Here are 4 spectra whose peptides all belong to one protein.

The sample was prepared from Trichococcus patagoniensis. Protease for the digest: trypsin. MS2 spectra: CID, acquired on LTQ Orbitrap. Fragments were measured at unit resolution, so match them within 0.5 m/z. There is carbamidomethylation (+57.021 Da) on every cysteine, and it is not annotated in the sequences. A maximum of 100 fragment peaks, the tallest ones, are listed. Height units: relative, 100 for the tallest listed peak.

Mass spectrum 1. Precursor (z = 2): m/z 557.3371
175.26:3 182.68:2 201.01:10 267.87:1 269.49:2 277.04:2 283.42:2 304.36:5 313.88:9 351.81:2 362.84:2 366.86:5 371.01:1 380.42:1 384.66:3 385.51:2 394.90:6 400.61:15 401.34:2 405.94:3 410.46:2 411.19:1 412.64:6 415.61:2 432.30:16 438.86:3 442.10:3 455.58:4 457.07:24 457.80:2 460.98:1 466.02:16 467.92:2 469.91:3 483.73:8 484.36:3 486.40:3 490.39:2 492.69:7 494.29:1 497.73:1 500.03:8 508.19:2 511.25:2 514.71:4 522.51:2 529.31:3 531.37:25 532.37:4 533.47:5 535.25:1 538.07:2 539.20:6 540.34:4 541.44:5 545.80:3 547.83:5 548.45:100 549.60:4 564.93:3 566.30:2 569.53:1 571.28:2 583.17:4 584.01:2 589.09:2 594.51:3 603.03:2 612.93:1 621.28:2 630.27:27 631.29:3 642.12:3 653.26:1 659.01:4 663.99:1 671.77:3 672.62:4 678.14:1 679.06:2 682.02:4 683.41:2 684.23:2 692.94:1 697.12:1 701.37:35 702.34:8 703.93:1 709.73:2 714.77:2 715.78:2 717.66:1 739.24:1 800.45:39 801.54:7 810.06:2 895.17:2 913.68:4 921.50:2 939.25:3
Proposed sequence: EAIVAVVKER
Estimated confidence: 99%
Peaks accounted for: 175.26 y1, 201.01 b2, 313.88 b3, 400.61 y7²⁺, 432.30 y3, 457.07 y8²⁺, 531.37 y4, 532.37 y4 13C, 548.45 p-H2O²⁺, 583.17 b6, 630.27 y5, 631.29 y5 13C, 683.41 y6-H2O, 701.37 y6, 702.34 y6 13C, 800.45 y7, 801.54 y7 13C, 913.68 y8, 921.50 b9-H2O

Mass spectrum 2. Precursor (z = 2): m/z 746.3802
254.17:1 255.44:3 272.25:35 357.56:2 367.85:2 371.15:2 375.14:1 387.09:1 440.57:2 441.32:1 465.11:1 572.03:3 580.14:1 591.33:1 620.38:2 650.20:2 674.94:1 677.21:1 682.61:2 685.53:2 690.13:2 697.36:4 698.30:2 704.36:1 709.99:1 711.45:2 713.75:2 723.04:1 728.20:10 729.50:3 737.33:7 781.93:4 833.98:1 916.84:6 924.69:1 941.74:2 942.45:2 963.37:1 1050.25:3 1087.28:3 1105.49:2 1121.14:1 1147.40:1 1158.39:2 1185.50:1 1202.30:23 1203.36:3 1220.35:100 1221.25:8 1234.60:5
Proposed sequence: EKLATDANVYDPR
Estimated confidence: 99%
Peaks accounted for: 272.25 y2, 711.45 b7-H2O, 729.50 b7, 737.33 p-H2O²⁺, 1050.25 y9, 1105.49 b10, 1202.30 b11-H2O, 1220.35 b11, 1221.25 b11 13C, 1234.60 y11

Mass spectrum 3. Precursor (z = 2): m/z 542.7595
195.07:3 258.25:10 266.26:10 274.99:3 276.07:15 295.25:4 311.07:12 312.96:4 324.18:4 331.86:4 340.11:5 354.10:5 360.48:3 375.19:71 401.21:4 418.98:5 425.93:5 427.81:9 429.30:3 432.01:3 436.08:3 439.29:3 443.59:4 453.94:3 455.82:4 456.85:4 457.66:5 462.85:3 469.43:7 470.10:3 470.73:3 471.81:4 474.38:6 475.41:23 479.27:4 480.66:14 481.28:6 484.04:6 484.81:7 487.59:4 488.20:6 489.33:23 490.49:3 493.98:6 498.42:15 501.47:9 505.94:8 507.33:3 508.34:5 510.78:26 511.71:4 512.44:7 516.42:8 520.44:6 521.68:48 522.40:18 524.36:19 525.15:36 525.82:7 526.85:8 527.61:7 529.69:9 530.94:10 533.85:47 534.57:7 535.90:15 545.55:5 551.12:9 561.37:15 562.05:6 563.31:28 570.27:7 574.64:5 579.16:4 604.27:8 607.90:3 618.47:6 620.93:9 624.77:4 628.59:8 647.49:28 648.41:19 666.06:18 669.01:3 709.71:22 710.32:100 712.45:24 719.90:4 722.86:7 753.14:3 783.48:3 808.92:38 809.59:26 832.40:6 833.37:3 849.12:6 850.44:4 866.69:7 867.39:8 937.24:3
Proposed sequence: M(ox)QVFGSSNKA
Estimated confidence: 99%
Peaks accounted for: 258.25 b2-H2O, 276.07 b2, 375.19 b3, 401.21 y4-H2O, 488.20 y5-H2O, 498.42 b9²⁺, 522.40 b4, 533.85 p-H2O²⁺, 561.37 b5-H2O, 563.31 y6, 579.16 b5, 710.32 y7, 809.59 y8, 867.39 b8

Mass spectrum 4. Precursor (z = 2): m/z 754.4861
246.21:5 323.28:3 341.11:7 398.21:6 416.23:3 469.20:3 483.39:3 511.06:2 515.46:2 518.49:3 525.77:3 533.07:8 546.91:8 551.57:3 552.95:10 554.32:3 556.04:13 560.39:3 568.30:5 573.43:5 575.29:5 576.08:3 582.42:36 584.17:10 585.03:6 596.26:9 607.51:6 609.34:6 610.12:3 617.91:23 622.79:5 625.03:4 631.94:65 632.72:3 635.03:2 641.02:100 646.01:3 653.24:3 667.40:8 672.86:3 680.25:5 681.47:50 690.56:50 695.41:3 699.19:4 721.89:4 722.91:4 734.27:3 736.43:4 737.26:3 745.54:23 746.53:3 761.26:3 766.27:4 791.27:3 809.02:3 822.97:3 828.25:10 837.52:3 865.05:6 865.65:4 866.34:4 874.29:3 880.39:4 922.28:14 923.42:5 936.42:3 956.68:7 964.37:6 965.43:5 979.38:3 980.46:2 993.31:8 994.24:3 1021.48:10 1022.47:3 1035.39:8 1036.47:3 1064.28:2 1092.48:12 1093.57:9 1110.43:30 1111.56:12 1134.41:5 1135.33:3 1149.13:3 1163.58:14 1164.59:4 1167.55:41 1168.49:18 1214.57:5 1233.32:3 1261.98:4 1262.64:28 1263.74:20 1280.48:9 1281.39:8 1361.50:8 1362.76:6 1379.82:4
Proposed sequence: KVIGPGKEAIVAVVK
Estimated confidence: 99%
Peaks accounted for: 341.11 b3, 416.23 y4, 556.04 y11²⁺, 582.42 b12²⁺, 584.17 y12²⁺, 631.94 b13²⁺ or y13-H2O²⁺, 641.02 y13²⁺, 680.25 b7, 681.47 b14²⁺ or y14-H2O²⁺, 690.56 y14²⁺, 745.54 p-H2O²⁺, 791.27 b8-H2O, 828.25 y8, 880.39 b9, 1092.48 b11, 1093.57 b11 13C, 1110.43 y11, 1111.56 y11 13C, 1163.58 b12, 1164.59 b12 13C, 1167.55 y12, 1168.49 y12 13C, 1262.64 b13, 1263.74 b13 13C, 1280.48 y13, 1281.39 y13 13C, 1362.76 y14-NH3

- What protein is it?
  Fructose-bisphosphate aldolase (C8U37_11733, A0A2T5IF45).

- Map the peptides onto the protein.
  EKLATDANVYDPR (246-258), KVIGPGKEAIVAVVK (259-273), EAIVAVVKER (266-275), MQVFGSSNKA (276-285).

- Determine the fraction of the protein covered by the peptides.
  In residues: 40 of 285, or 14%.